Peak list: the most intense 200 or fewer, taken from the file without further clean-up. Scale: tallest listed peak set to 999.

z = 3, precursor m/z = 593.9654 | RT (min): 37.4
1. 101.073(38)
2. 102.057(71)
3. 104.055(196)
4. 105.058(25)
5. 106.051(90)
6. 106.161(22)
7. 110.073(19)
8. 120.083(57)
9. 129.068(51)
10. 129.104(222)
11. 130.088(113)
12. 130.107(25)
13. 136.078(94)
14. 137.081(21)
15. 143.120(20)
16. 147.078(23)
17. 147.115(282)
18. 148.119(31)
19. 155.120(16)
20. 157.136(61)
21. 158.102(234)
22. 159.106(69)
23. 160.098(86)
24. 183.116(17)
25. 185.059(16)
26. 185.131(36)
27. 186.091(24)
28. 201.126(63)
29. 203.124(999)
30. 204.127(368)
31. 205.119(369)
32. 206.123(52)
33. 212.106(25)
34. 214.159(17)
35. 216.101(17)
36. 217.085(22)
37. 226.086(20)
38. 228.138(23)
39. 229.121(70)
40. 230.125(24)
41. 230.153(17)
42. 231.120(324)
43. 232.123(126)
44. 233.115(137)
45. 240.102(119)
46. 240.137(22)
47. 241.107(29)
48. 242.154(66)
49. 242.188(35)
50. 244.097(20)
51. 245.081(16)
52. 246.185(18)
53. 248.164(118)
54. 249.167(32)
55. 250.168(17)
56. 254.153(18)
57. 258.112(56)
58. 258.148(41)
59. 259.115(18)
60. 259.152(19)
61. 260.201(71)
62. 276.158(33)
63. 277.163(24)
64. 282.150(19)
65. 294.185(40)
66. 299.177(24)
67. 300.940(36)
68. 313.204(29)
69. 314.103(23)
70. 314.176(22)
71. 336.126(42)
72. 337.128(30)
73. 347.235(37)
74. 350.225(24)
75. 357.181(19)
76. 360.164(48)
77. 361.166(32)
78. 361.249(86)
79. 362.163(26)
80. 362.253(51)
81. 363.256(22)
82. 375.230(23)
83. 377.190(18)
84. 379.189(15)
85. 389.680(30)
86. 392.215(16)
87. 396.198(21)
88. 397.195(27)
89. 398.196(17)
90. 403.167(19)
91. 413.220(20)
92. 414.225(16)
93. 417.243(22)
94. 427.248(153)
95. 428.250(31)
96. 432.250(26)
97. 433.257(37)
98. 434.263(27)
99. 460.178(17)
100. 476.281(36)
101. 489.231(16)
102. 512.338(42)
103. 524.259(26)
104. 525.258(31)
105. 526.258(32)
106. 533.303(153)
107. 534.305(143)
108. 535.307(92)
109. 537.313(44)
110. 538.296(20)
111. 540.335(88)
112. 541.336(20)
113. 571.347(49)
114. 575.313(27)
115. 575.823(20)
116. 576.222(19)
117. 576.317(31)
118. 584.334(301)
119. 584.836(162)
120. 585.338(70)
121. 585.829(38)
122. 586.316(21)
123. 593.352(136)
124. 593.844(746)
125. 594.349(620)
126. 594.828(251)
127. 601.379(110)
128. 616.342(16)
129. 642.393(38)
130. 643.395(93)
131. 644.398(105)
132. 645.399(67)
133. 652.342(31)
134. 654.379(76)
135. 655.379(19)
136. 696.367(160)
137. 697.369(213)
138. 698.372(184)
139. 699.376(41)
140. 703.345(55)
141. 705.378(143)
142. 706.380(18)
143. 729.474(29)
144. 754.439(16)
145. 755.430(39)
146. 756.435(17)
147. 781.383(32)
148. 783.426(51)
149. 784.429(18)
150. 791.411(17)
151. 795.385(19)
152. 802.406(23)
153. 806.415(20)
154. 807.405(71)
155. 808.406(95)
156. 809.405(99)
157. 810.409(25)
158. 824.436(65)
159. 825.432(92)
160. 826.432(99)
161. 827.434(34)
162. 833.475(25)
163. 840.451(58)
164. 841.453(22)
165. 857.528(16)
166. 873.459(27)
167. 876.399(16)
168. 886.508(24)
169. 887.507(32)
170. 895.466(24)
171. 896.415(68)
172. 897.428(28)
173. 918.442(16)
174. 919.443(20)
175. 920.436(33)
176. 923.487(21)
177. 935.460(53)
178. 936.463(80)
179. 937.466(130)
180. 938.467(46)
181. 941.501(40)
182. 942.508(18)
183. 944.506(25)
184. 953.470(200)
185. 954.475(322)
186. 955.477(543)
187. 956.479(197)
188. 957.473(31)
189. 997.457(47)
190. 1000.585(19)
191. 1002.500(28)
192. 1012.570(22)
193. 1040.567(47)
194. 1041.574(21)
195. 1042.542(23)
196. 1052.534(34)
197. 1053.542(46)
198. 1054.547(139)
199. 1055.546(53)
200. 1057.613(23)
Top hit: RGVNLNETDENYDIK
Confidence: high
Modified residues: none
Formula: C74H118N22O29
Monoisotopic mass: 1778.8435 Da
Error: +17.3 ppm
Share of listed intensity explained: 15%
Source protein: Anaerobic ribonucleoside-triphosphate reductase (nrdD, A0A291BWD3)
Species: Brochothrix thermosphacta
Observed mass: 1778.874 Da
Order not fixed by the main ion series: R1-V3
Marked peaks: 102.057 is imm. E, 129.104 is y1-H2O, 130.088 is y1-NH3, 130.107 is y1-H2O isotope, 136.078 is imm. Y, 137.081 is imm. Y isotope, 147.115 is y1, 148.119 is y1 isotope, 205.119 is b4-H2O^2+, 242.188 is y2-H2O, 260.201 is y2, 313.204 is b3, 375.230 is y3, 392.215 is b7^2+, 427.248 is b4, 428.250 is b4 isotope, 512.338 is a5, 538.296 is y4, 540.335 is b5, 541.336 is b5 isotope, 652.342 is y5, 654.379 is b6, 655.379 is b6 isotope, 755.430 is a7, 756.435 is a7 isotope, 781.383 is y6, 783.426 is b7, 784.429 is b7 isotope, 896.415 is y7, 997.457 is y8

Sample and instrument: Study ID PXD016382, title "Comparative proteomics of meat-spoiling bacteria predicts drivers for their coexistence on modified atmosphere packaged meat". Sample details: material: bacterial cells; medium: meat simulation medium; time: exponential growth phase. The proteins were cleaved with trypsin. Setup: Q Exactive HF-X, HCD.